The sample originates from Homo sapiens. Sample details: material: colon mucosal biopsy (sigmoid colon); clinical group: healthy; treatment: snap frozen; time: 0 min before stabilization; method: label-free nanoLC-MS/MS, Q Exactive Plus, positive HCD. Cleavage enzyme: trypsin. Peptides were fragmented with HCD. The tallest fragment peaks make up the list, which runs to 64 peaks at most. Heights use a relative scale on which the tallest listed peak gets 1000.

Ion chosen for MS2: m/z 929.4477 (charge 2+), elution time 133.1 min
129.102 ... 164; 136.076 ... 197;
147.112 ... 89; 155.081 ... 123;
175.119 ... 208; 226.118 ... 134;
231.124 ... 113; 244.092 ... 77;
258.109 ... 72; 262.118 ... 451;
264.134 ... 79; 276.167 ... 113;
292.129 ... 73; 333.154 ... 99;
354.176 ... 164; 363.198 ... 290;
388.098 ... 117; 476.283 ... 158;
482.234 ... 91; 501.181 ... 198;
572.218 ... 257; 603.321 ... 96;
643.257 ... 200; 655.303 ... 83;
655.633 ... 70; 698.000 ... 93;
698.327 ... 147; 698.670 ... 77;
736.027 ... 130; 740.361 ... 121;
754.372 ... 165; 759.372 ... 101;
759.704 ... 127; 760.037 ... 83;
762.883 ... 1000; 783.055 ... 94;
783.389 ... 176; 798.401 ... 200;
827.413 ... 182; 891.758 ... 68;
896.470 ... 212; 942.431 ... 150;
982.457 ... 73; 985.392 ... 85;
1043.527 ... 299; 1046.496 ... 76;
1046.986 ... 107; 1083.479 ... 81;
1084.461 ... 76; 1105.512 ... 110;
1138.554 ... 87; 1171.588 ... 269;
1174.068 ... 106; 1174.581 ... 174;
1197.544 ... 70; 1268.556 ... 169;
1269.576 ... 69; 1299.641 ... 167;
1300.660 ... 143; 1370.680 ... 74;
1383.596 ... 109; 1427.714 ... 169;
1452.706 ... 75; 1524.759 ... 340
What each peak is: 175.119 is y1 | 276.167 is y2 | 363.198 is y3 | 476.283 is y4 | 896.470 is y7 | 1043.527 is y8 | 1171.588 is y9 | 1299.641 is y10 | 1370.680 is y11 | 1427.714 is y12 | 1524.759 is y13 | 762.883 is y13^2 | 798.401 is y14^2 | 262.118 is b2 | 333.154 is b3 | 1268.556 is b11 | 754.372 is y13-NH3^2 | 155.081 is internal PG | 226.118 is internal APG | 354.176 is internal PGAQ | 482.234 is internal PGAQQ
Candidate sequences:
1. FNAPGAQQFC[+57.0215]FLLSTR isolated at M+1 (90%)
Elemental formula: C84H125N23O23S
Calculated monoisotopic mass: 1855.9039 Da
Matched intensity: 50%
Backbone bonds with an ion: 13 of 15